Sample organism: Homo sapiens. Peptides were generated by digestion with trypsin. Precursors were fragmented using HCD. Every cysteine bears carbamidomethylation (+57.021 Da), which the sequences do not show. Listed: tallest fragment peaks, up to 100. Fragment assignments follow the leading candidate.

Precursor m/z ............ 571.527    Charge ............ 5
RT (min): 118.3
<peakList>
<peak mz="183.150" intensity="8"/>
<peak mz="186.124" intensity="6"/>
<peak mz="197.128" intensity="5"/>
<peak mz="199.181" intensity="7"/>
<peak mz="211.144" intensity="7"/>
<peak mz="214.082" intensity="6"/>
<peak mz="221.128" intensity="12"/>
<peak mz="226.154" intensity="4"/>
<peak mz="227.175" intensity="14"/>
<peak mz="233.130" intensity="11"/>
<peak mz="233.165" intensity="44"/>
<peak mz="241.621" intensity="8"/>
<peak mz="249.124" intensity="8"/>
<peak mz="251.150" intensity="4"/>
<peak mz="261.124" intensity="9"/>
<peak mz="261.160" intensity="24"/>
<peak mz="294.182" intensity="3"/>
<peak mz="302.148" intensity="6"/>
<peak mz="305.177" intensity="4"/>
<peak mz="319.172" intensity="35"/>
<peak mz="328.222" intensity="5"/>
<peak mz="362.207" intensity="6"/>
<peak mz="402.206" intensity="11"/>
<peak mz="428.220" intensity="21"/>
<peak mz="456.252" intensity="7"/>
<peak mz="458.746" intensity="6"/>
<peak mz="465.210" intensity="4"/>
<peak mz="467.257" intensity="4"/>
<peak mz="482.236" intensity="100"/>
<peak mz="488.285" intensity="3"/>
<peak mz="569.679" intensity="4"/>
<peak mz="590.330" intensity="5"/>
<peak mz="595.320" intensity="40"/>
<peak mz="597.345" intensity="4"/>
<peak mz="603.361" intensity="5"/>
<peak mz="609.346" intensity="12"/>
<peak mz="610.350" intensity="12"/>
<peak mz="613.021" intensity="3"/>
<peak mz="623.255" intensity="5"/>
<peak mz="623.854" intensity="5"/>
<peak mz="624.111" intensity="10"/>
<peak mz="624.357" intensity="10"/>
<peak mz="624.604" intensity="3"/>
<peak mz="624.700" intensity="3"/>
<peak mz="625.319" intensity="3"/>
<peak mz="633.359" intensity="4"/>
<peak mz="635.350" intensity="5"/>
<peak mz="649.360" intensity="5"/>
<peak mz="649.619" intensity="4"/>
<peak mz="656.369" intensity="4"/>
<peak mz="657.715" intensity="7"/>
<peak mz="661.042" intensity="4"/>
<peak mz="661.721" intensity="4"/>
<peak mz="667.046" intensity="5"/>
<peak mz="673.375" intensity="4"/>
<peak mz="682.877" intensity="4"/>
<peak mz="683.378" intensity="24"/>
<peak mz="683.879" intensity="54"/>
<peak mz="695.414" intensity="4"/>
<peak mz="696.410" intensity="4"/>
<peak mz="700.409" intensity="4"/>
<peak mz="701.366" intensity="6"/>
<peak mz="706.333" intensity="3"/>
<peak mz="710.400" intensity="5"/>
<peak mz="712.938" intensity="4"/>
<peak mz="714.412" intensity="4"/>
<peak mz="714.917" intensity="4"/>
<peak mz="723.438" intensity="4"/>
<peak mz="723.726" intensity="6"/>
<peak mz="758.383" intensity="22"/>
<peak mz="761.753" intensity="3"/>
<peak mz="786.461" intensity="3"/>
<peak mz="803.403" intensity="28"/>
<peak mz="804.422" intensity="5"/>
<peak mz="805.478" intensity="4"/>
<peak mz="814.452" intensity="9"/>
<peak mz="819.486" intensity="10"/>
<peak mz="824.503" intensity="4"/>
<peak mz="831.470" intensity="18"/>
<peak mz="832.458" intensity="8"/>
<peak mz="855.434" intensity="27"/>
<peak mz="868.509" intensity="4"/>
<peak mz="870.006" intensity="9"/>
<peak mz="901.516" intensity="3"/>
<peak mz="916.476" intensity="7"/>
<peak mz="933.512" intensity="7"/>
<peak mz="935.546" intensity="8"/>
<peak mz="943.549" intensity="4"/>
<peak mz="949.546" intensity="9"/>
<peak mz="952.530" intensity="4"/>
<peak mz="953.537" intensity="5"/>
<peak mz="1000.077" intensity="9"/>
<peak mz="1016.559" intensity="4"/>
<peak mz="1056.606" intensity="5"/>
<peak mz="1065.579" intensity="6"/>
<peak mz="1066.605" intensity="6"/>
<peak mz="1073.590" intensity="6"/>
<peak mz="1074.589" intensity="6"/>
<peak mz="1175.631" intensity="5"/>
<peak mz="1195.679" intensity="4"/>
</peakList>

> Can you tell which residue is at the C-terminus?
R = arginine.

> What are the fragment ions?
- 319.172: y3 +GSR
- 482.236: y4 +Y
- 241.621: y4++
- 595.320: y5 +I
- 758.383: y6 +Y
- 855.434: y7 +P
- 428.220: y7++
- 1065.579: y9 +PI
- 597.345: y10++ +K
- 1016.559: y17++
- 723.726: y18+++ +H
- 831.470: y21+++ +PLL
- 261.160: b2 +IF
- 362.207: b3 +T
- 943.549: b16++
- 1000.077: b17++ +I
- 302.148: y3-NH3
- 465.210: y4-NH3
- 933.512: b8-H2O
- 467.257: b8-H2O++
- 1175.631: b10-H2O
- 233.165: a2
- 183.150: int. PL-CO
- 199.181: int. LL-CO
- 211.144: int. PL
- 221.128: int. FT-CO
- 226.154: int. KP
- 227.175: int. LL
- 233.130: int. PY-CO
- 249.124: int. FT
- 251.150: int. LH
- 261.124: int. PY
- 590.330: int. PLLHQ[Deamidated]
- 696.410: int. PKPIPY

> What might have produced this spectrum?
- IFTPLLHQ[Deamidated]IELEKPKPIPYIYGSR, 95%

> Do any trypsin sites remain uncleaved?
No.

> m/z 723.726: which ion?
At m/z 723.726: y18+++, corresponding to the last 18 residues (HQIELEKPKPIPYIYGSR), charge 3+.

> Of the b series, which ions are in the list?
b2, b3, b16 and b17.